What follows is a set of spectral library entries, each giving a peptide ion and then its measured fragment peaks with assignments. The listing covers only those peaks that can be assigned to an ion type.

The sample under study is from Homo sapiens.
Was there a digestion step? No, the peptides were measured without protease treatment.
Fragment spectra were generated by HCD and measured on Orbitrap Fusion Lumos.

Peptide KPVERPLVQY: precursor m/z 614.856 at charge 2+
136.076 9 imm. Y
182.081 6 y1
226.155 6 b2
292.129 11 y2-18
293.113 10 y2-17
307.213 4 b3-18
310.139 8 y2
515.315 3 b9-18^2
515.809 6 b9-17^2
524.319 22 b9^2
542.297 4 y9-17^2
550.809 13 y9^2
605.849 17 precursor-18^2
606.347 33 precursor-17^2
610.366 4 b5
692.407 4 int. PVERPL
820.507 4 b7
904.490 15 y7
919.571 18 b8
1003.556 25 y8
1100.609 100 y9
Confidence: 0.99